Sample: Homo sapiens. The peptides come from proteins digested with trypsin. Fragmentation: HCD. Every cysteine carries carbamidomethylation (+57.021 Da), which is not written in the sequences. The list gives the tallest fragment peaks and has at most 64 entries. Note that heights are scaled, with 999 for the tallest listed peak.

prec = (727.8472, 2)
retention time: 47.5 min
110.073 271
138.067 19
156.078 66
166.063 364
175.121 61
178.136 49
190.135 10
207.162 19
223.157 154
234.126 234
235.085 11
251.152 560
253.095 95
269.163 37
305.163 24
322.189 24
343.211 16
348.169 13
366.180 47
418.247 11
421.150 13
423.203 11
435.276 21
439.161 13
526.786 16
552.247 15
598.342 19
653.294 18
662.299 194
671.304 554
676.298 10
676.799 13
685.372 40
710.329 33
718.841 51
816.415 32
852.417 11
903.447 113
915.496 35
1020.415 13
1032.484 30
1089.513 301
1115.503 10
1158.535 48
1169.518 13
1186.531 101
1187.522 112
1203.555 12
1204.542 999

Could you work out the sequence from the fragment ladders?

Precursor (2+) at m/z 727.8472: neutral mass 1453.680 Da.

y series, C-terminal end first, starting from the mass of water plus a proton (19.018):
y1 175.121: +156.103 = R
y2 322.189: +147.068 = F
y3 435.276: +113.087 = L/I
y4 598.342: +163.066 = Y
y5 685.372: +87.030 = S
y6 816.415: +131.043 = M
y7 903.447: +87.032 = S
y8 1032.484: +129.037 = E
y9 1089.513: +57.029 = G
y10 1204.542: +115.029 = maybe D
MH+ - last y ion: 250.15 = a gap that may be H + L/I (this step gives no order)

b ladder, starting at 1.007 for a proton, read from the N-terminus:
b2 251.152: +250.145 = a gap that may be H + L/I (this step gives no order)
b3 366.180: +115.028 = maybe D
b4 423.203: +57.023 = G
b5 552.247: +129.044 = E
b(n) 1020.415: +468.168 = a gap, not read here
Gap between the last b ion and the whole peptide (MH+, less water): 416.26 = a gap, not read here

Result: <250.145><115.028>GESMSYLFR, incomplete where a mass is shown. Leu and Ile weigh the same, so both are written L.

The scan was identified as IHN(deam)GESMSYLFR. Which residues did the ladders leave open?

250.145 = IH (calculated 250.143)
115.028 = N(deam) (calculated 115.027)
Its calculated mass is 1453.666 Da, and the precursor gives 1453.680.

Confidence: 0.99
Peaks accounted for:
* 110.073 = immonium H
* 175.121 = y1
* 223.157 = a2
* 251.152 = b2
* 253.095 = int HN(deam)
* 305.163 = y2-NH3
* 322.189 = y2
* 348.169 = b3-H2O
* 366.180 = b3
* 418.247 = y3-NH3
* 423.203 = b4
* 435.276 = y3
* 439.161 = int HN(deam)GE
* 552.247 = b5
* 598.342 = y4
* 662.299 = y11-H2O^2
* 671.304 = y11^2
* 685.372 = y5
* 718.841 = parent-H2O^2
* 816.415 = y6
* 903.447 = y7
* 1020.415 = b9
* 1032.484 = y8
* 1089.513 = y9
* 1186.531 = y10-H2O
* 1187.522 = y10-NH3
* 1204.542 = y10